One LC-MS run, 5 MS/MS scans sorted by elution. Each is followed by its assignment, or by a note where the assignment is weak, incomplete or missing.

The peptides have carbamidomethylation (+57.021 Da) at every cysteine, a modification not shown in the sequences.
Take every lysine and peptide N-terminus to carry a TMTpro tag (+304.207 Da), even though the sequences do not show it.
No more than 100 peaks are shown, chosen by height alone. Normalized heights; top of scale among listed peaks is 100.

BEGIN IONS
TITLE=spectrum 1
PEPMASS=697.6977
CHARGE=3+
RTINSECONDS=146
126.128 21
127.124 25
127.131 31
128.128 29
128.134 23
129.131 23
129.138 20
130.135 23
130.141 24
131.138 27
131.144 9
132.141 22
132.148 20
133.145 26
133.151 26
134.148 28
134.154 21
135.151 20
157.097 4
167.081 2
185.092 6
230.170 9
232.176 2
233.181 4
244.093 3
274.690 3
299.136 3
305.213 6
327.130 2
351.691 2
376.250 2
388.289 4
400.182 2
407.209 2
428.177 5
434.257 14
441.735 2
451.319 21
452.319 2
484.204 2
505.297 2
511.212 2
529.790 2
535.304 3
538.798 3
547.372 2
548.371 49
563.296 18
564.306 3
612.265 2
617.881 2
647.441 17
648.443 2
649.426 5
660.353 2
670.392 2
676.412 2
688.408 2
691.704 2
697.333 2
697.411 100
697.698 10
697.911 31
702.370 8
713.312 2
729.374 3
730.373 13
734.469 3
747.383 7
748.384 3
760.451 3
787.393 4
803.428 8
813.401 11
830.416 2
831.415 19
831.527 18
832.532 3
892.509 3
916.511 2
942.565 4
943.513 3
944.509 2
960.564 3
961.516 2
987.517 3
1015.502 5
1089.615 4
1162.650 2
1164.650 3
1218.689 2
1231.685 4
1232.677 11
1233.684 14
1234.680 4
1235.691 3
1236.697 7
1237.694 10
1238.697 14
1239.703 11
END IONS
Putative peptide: AED(-h2o)GATPSPSNETPK (confidence 80%)
Peak labels:
  126.128 reporter
  127.124 reporter
  127.131 reporter
  128.128 reporter
  128.134 reporter
  129.131 reporter
  129.138 reporter
  130.135 reporter
  130.141 reporter
  131.138 reporter
  131.144 reporter
  132.141 reporter
  132.148 reporter
  133.145 reporter
  133.151 reporter
  134.148 reporter
  134.154 reporter
  135.151 reporter
  274.690 y2++
  299.136 PSN internal
  305.213 intact tag
  327.130 D(-h2o)GAT internal
  376.250 b1
  428.177 PSNE internal
  451.319 y1
  452.319 y1 isotope
  505.297 b2
  529.790 y7-H2O++
  538.798 y7++
  548.371 y2
  612.265 PSPSNE internal
  649.426 y3
  691.704 precursor-H2O+++
  697.698 precursor+++
  702.370 a5
  730.373 b5
  760.451 y4-H2O
  803.428 a6
  813.401 b6-H2O
  831.415 b6
  892.509 y5
  961.516 y6-H2O
  1015.502 b8

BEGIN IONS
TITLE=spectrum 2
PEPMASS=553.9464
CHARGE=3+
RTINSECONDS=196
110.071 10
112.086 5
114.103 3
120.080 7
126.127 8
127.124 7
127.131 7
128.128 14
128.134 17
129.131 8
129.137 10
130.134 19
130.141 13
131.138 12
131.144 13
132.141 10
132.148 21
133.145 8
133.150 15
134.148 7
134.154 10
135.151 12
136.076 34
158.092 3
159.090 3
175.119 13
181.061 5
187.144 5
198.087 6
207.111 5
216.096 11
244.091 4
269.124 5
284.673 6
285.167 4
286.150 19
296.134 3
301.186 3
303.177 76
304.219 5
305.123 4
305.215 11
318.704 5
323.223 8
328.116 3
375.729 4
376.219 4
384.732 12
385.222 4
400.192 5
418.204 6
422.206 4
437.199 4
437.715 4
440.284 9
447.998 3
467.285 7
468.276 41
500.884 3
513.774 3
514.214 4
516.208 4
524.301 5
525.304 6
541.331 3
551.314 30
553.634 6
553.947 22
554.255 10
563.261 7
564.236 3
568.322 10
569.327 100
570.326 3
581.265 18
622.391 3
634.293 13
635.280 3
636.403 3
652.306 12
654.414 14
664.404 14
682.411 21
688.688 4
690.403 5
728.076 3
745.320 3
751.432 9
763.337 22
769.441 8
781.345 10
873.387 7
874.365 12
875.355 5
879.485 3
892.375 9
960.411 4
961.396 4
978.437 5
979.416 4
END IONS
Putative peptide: no reliable match

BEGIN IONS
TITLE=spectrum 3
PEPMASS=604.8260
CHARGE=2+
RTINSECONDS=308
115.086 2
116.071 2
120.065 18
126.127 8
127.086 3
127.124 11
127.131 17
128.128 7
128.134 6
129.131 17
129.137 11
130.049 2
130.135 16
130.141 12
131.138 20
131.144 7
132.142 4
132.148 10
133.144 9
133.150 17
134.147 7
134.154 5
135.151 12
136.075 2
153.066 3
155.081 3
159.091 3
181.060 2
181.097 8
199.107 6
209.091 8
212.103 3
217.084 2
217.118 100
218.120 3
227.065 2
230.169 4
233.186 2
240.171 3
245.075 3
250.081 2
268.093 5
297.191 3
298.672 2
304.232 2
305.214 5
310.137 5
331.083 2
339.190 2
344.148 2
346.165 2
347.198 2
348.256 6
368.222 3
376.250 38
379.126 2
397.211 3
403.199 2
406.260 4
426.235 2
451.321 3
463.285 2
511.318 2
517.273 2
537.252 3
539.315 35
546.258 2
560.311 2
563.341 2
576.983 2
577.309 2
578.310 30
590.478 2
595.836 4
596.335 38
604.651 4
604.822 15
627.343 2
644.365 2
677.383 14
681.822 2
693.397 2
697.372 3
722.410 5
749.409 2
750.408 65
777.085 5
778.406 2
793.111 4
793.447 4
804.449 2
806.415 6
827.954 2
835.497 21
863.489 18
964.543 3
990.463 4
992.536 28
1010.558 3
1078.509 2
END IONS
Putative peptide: AYGPGIEPT (confidence 99%)
Peak labels:
  120.065 y1
  126.127 reporter
  127.086 GP-CO internal
  127.124 reporter
  127.131 reporter
  128.128 reporter
  128.134 reporter
  129.131 reporter
  129.137 reporter
  130.135 reporter
  130.141 reporter
  131.138 reporter
  131.144 reporter
  132.142 reporter
  132.148 reporter
  133.144 reporter
  133.150 reporter
  134.147 reporter
  134.154 reporter
  135.151 reporter
  136.075 immonium Y
  155.081 GP internal
  199.107 y2-H2O
  212.103 GPG internal
  217.118 y2
  218.120 y2 isotope
  305.214 intact tag
  346.165 y3
  348.256 a1
  376.250 b1
  511.318 a2
  539.315 b2
  596.335 b3
  604.822 precursor++
  693.397 b4
  722.410 a5
  750.408 b5
  835.497 a6
  863.489 b6
  964.543 a7
  992.536 b7

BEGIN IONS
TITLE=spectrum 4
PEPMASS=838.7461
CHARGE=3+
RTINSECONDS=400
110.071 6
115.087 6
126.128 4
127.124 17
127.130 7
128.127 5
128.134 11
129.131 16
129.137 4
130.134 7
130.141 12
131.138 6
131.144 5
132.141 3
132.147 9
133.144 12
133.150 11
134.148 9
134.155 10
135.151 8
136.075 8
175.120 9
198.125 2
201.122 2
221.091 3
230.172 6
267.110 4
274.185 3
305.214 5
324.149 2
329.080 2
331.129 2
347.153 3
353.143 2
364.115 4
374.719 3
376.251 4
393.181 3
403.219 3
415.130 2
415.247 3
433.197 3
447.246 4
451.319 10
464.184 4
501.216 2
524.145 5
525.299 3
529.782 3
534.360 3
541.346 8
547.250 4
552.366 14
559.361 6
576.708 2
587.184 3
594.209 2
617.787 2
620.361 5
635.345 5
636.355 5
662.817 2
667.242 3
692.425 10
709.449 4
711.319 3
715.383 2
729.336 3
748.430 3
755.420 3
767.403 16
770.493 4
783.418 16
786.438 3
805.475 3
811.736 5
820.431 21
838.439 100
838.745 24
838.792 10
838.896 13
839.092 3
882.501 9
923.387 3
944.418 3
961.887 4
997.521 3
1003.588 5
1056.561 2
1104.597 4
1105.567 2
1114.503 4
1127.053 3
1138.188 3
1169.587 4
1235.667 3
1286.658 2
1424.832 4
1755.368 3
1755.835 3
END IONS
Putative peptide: DSLYVDGDCTM(ox)DIRTK selected as M+1 (confidence 90%)
Peak labels:
  126.128 reporter
  127.124 reporter
  127.130 reporter
  128.127 reporter
  128.134 reporter
  129.131 reporter
  129.137 reporter
  130.134 reporter
  130.141 reporter
  131.138 reporter
  131.144 reporter
  132.141 reporter
  132.147 reporter
  133.144 reporter
  133.150 reporter
  134.148 reporter
  134.155 reporter
  135.151 reporter
  136.075 immonium Y
  305.214 intact tag
  451.319 y1
  534.360 y2-H2O
  552.366 y2
  620.361 b3
  755.420 a4
  783.418 b4
  882.501 b5
  997.521 b6
  1169.587 b8

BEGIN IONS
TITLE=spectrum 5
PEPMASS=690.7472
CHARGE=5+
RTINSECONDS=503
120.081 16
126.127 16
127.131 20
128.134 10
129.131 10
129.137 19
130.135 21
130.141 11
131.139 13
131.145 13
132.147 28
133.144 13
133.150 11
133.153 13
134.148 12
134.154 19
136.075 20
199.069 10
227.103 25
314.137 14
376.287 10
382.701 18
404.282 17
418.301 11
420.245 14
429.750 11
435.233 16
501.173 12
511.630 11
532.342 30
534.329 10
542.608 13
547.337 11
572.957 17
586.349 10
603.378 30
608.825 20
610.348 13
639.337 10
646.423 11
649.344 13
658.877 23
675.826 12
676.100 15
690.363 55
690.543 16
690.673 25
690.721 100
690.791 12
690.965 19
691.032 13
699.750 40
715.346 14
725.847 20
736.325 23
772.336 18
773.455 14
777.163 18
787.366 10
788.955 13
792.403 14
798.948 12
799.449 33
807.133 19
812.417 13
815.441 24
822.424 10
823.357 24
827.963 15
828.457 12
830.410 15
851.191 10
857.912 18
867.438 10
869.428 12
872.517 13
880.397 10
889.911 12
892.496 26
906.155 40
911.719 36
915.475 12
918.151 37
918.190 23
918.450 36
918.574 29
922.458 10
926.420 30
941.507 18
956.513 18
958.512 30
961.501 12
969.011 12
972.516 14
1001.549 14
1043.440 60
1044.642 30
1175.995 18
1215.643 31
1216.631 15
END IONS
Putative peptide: VQAENDFGKGPEPESVIGYSGEDYPR selected as M+1 (confidence 90%)
Peak labels:
  120.081 immonium F
  126.127 reporter
  127.131 reporter
  128.134 reporter
  129.131 reporter
  129.137 reporter
  130.135 reporter
  130.141 reporter
  131.139 reporter
  131.145 reporter
  132.147 reporter
  133.144 reporter
  133.150 reporter
  133.153 reporter
  134.148 reporter
  134.154 reporter
  136.075 immonium Y
  314.137 PES internal
  376.287 a1
  404.282 b1
  435.233 y3
  532.342 b2
  586.349 b3-NH3
  603.378 b3
  690.543 precursor^5
  736.325 y6
  799.449 b9++
  823.357 y7
  827.963 b10++
  926.420 y17++
  961.501 b6
  1043.440 y9

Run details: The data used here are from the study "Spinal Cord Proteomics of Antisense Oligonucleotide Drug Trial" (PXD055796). Sample organism: Homo sapiens. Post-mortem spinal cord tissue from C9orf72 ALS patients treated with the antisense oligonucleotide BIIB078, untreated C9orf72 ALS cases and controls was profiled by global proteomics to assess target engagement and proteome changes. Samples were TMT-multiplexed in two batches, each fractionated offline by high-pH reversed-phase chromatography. The sample: run type: fraction series; material: spinal cord tissue; extract: high-pH reversed-phase peptide fraction; fraction: 56. Cleavage enzyme: trypsin. Spectra were acquired by HCD fragmentation; the instrument was Orbitrap Astral.